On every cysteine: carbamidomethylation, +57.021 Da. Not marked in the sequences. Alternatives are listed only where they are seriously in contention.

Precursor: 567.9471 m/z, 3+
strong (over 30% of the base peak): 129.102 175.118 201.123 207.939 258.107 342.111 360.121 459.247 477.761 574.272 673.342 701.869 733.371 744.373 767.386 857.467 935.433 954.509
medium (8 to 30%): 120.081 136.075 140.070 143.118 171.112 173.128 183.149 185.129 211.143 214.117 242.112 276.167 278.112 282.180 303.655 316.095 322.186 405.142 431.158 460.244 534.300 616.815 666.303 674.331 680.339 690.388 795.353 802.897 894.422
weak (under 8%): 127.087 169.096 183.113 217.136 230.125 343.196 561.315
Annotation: 175.12 is y1 +R | 322.19 is y2 +F | 459.25 is y3 +H | 230.13 is y3++ | 574.27 is y4 +D | 673.34 is y5 +V | 744.37 is y6 +A | 857.47 is y7 +L | 954.51 is y8 +P | 477.76 is y8++ | 534.30 is y9++ +L | 360.12 is b3-H2O | 431.16 is b4-H2O | 143.12 is int(AV-CO) | 171.11 is int(AV) | 183.15 is int(LP-CO) | 185.13 is int(LA) | 211.14 is int(LP) | 258.11 is int(AAD) | 282.18 is int(PLA) | 405.14 is int(M(ox)AAD) | 120.08 is immonium F
Leading candidate: ETM(ox)AADLPLAVDHFR - 99%
PTMs: oxidation on M3
Monoisotopic mass: 1700.8192 Da
Backbone bonds with an ion: 9 of 14
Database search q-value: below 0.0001

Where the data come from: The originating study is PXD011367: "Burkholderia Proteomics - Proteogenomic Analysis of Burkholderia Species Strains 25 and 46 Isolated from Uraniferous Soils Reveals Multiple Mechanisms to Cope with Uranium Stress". Derived from Burkholderia sp. H5.7(2011). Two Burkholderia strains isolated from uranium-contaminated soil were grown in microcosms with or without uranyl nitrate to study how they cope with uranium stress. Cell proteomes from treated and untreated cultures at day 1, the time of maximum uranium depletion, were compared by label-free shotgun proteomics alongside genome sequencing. Cell pellets lysed in SDS buffer with freeze-thaw and bead beating; SDS-PAGE lanes cut into four sections, in-gel trypsin digestion; nanoLC C18 60 min gradient, Q Exactive HF data-dependent MS/MS; three technical replicates. Experimental condition: strain: SRS-46; genome: SAMN08567954; material: cells; treatment: uranyl nitrate; dose: 1000 µM uranium; time: 1 day; medium: 4 M medium with 0.04% yeast extract. Proteolysis: trypsin.